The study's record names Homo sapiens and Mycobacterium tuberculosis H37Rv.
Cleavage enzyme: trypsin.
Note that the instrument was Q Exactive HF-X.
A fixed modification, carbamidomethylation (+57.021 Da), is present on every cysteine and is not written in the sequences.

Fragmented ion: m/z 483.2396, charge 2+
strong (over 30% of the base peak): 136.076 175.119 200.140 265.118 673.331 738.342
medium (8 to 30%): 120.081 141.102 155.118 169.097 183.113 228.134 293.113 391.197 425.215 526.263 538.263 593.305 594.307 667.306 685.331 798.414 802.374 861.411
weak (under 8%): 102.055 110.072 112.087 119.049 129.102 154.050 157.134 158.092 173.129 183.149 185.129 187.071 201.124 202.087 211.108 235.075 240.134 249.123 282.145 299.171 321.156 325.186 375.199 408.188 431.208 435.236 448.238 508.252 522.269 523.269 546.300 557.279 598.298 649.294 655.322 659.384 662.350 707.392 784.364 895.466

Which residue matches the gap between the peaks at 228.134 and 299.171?
Gap of 71.037 observed, consistent with residue mass 71.037 for alanine (A).

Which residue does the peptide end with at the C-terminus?
Arginine, symbol R.

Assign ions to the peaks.
102.055 (imm(E)) | 112.087 (imm(R-17)) | 120.081 (imm(F)) | 158.092 (y1-17) | 175.119 (y1) | 200.140 (a2) | 211.108 (b2-17) | 228.134 (b2) | 282.145 (b3-17) | 299.171 (b3) | 391.197 (y3) | 538.263 (y4) | 649.294 (y5-18) | 667.306 (y5) | 738.342 (y6)

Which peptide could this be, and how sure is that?
NLAEFTDR
Chance of being right: 99%
Could also be: none
Another precursor seems to contribute: YEFTSYR [z=2] - 293.113 (b2) | 425.215 (y3) | 526.263 (y4) | 673.331 (y5) | 802.374 (y6)